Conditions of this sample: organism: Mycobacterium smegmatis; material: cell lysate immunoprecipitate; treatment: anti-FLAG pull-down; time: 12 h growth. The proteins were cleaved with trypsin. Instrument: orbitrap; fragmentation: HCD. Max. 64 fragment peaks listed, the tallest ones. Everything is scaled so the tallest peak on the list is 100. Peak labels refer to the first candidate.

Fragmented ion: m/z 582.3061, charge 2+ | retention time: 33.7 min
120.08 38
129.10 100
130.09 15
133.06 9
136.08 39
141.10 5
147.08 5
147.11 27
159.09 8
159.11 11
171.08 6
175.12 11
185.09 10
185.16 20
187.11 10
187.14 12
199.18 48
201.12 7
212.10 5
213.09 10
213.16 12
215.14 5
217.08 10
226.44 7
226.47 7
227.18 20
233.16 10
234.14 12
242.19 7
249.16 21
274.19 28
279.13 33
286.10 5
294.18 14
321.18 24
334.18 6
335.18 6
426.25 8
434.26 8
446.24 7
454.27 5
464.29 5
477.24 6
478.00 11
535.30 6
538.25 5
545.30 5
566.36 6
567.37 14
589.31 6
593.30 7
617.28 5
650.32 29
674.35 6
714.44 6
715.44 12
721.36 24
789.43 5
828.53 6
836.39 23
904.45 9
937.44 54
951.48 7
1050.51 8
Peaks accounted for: 175.12 = y(1) +R | 274.19 = y(2) +V | 446.24 = y(4) +GD | 593.30 = y(5) +F | 650.32 = y(6) +G | 721.36 = y(7) +A | 836.39 = y(8) +D | 937.44 = y(9) +T | 1050.51 = y(10) +L | 227.18 = b(2) +LL | 199.18 = a(2) | 120.08 = F immonium
Candidates: {"LLTDAGFGDVR": "confident"}
Mods: none; Molecular formula: C51H82N14O17; Calculated mass: 1162.5982 Da; Bond coverage: 9 of 10; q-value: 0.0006; Measured neutral mass: 1162.598 Da